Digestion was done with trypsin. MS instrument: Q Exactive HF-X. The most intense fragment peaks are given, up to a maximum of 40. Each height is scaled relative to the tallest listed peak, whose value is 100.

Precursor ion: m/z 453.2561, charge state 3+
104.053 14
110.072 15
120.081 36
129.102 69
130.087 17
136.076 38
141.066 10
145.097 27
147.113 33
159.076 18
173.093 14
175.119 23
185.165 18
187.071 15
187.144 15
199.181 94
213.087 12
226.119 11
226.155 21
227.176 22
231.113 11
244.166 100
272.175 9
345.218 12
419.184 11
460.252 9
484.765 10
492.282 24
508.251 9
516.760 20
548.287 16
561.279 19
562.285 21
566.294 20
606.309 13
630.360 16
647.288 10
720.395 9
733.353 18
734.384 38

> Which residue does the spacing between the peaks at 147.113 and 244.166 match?
Difference 97.053, in line with proline (P) (residue mass 97.053).

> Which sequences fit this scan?
LLVGNKC[Carbamidomethyl]DLTPK
Confidence: very high
Alternative assignments: none

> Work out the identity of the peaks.
147.113,y(1)
244.166,y(2)
345.218,y(3)
733.353,y(6)
516.760,y(9)^2
566.294,y(10)^2
227.176,b(2)
129.102,y(1)-18
130.087,y(1)-17
226.155,y(2)-18
508.251,y(9)-17^2
199.181,a(2)

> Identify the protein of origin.
Uncharacterized protein (DPMN_097179, A0A9D4LA33, Dreissena polymorpha), residues 112 to 123.

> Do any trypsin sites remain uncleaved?
The sequence shows 1: after K6.

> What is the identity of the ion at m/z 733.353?
Assignment for m/z 733.353: y(6), i.e. the last 6 residues (CDLTPK), charge 1+.

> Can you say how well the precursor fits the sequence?
m/z (calc) = 453.2551; error = +2.2 ppm.